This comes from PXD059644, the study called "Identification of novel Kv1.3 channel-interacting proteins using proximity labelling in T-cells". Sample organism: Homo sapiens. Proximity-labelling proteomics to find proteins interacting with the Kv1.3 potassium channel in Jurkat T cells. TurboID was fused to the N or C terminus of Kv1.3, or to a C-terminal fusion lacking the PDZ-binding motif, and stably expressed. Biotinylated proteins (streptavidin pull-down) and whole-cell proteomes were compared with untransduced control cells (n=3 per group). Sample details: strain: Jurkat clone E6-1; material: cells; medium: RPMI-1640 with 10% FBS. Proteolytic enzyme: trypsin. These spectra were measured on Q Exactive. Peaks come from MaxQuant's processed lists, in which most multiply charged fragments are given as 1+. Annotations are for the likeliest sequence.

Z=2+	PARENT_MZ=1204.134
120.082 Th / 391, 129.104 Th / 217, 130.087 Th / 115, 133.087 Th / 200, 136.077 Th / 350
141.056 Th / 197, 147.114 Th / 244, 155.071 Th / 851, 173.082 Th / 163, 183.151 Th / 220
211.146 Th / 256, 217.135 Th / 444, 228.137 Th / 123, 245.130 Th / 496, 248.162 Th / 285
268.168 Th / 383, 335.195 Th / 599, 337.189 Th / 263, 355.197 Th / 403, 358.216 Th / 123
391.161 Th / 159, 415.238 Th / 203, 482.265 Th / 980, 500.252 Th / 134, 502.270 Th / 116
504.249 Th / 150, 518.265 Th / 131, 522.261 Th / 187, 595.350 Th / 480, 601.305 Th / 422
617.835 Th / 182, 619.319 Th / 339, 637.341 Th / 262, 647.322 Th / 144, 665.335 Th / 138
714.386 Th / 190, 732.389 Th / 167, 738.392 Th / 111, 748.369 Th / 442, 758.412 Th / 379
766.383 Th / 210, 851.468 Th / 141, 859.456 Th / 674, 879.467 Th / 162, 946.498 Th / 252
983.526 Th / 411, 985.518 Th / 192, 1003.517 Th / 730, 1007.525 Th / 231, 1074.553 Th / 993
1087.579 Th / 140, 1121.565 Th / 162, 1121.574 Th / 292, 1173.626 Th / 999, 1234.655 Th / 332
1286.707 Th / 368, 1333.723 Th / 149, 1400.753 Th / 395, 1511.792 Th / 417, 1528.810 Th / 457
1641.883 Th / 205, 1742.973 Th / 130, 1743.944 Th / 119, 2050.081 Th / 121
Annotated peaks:
mz,ion
1173.626,y11
1074.553,y10
482.265,y4
1003.517,y9
859.456,y7
335.195,y3
245.130,b2
595.350,y5
1528.810,y14
217.135,a2
748.369,b7-H2O
1511.792,y14-NH3
1400.753,y13
120.082,imm F
268.168,int(PLG)
758.412,y6
1286.707,y12
136.077,imm Y
1234.655,b11
248.162,y2
637.341,a6
211.146,int(PL)
946.498,y8
147.114,y1
1007.525,b9
183.151,int(PL-CO)
129.104,y1-H2O
766.383,b7
1641.883,y15
415.238,b4
879.467,b8
1121.565,b10
1333.723,b12
647.322,b6-H2O
851.468,a8
665.335,b6
518.265,int(PLGSY)
228.137,int(NI)
358.216,b3
2050.081,y19
502.270,b5
130.087,y1-NH3
738.392,a7
Shortlist:
  FPLGSYTIQNIVAGSTYLFSTK: firm
PTMs: none; Elemental formula: C113H171N25O33; Monoisotopic mass: 2406.2471 Da; Intensity explained: 73%; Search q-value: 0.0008; Protein: Leucyl-cystinyl aminopeptidase (LNPEP, Q9UIQ6); Protein's organism: Homo sapiens; Observed mass: 2406.253 Da